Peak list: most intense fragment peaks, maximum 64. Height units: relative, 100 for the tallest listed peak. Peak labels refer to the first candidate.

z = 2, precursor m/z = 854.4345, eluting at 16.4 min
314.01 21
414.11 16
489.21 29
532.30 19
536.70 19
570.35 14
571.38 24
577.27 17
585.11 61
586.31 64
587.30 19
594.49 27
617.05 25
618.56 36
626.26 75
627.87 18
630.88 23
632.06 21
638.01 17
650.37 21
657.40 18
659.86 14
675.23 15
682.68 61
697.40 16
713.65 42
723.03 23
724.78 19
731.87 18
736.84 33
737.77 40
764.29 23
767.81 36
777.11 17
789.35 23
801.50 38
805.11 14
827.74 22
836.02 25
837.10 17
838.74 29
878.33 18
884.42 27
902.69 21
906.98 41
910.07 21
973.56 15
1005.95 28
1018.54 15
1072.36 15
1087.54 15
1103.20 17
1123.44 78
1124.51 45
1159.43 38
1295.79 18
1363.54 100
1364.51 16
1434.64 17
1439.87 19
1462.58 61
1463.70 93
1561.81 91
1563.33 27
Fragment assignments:
| m/z | ion |
|---|---|
| 585.11 | b5 |
| 618.56 | y5 |
| 731.87 | b13^2 |
| 801.50 | b7 |
| 884.42 | b8-H2O |
| 1018.54 | y9-H2O |
| 1072.36 | b10-H2O |
| 1123.44 | y10 |
| 1124.51 | y10 M+1 |
| 1363.54 | b12 |
| 1364.51 | b12 M+1 |
| 1434.64 | a13 |
| 1462.58 | b13 |
| 1561.81 | b14 |
Call: IRAEDSETSTC(+57.02)IVVK - 0.99
Modifications: carbamidomethylation on C11 | Mass error: +2.1 ppm | Intensity explained: 32% | Bonds covered: 6 of 14 | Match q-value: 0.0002 | Protein: Prolyl endopeptidase-like (Prepl, Q5HZA6) | Protein's organism: Rattus norvegicus | Precursor neutral mass: 1706.854 Da | Order not fixed by the main ion series: I1-D5, S6-E7, T8-T10, C11-I12

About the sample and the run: Source organism: Rattus norvegicus. Retinal protein extraction, reduction, alkylation and trypsin digestion; nanoLC on a 15 cm EASY-Spray PepMap C18 column with a 2 h gradient; data-dependent CID MS/MS on an LTQ Orbitrap Velos Pro; two technical repeats per sample. Recorded for this sample: strain: Brown Norway; material: retina; health: ocular hypertension; treatment: hypertonic saline episcleral vein injection; time: 3 weeks after ocular hypertension. Digest: trypsin. MS/MS acquired on LTQ Orbitrap Velos. MS2 resolution: low (0.5 m/z tolerance).